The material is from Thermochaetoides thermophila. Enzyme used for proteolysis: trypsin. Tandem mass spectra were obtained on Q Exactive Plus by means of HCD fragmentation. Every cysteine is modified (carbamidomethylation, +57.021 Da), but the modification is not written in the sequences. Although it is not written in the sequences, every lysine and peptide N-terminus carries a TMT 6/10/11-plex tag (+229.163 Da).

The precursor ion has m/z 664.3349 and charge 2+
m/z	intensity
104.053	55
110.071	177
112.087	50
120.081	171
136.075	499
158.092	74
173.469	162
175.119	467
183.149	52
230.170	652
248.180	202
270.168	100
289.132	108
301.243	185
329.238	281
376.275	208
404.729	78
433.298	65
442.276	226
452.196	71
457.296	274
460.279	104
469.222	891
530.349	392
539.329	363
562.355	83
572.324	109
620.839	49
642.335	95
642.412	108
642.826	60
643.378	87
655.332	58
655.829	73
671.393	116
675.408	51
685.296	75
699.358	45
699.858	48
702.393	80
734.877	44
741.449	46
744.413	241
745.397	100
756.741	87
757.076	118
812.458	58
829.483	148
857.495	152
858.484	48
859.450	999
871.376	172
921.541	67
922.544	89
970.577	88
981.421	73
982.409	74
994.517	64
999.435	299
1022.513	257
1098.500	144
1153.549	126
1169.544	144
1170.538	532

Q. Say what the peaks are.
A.
- y1, 175.119
- y3, 469.222
- y5, 685.296
- y6, 871.376
- y7, 999.435
- b1, 329.238
- b2, 457.296
- b3, 643.378
- b5, 859.450
- b6, 1022.513
- b7, 1153.549
- y1-NH3, 158.092
- y2-NH3, 289.132
- y3-NH3, 452.196
- y7-H2O, 981.421
- y7-NH3, 982.409
- a1, 301.243
- a6, 994.517
- parent-H2O++, 655.332
- parent-NH3++, 655.829
- immonium M, 104.053
- immonium R-NH3, 112.087
- immonium Y, 136.075
- whole tag, 230.170

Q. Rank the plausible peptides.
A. VQWTDYMR
Conf.: 99%

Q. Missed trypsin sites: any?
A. Zero missed sites.

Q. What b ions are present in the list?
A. b1, b2, b3, b5, b6 and b7.

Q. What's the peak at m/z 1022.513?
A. mz=1022.513; ion=b6; description=the first 6 residues (VQWTDY), charge 1+